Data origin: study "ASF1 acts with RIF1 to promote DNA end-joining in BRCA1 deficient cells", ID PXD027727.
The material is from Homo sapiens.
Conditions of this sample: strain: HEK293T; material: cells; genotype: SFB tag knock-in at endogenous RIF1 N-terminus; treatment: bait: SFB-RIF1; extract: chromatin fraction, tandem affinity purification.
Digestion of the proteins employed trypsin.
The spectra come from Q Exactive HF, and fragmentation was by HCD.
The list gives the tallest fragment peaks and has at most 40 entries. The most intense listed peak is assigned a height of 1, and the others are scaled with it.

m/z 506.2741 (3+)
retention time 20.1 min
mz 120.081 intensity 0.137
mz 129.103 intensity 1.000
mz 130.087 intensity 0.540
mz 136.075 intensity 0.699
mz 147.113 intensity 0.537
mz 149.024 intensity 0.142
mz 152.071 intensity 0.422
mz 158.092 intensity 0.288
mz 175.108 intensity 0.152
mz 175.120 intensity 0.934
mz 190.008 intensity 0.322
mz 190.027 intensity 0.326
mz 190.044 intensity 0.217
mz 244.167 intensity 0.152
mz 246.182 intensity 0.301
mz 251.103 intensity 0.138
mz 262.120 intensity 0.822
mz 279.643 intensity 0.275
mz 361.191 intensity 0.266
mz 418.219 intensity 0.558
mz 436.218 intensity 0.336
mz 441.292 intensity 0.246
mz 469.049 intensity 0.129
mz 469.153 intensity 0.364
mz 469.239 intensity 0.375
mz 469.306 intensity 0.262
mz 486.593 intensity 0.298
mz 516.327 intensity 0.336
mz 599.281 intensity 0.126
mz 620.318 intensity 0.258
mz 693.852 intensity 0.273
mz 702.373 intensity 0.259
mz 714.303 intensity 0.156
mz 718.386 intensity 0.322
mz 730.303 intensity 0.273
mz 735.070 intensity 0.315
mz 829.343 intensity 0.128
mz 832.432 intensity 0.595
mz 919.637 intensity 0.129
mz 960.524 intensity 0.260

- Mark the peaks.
  y1 (175.120); y4 (516.327); y6 (718.386); y7 (832.432); y8 (960.524); y12++ (702.373); y1-NH3 (158.092); y12-NH3++ (693.852)

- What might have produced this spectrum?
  {"LNDTIKNSDKNVR": 0.99}

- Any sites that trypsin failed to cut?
  Cleavage was missed after K6 and K10, for a total of 2.

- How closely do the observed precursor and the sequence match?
  From the calculated m/z, 506.2741, an error of 0.0 ppm follows.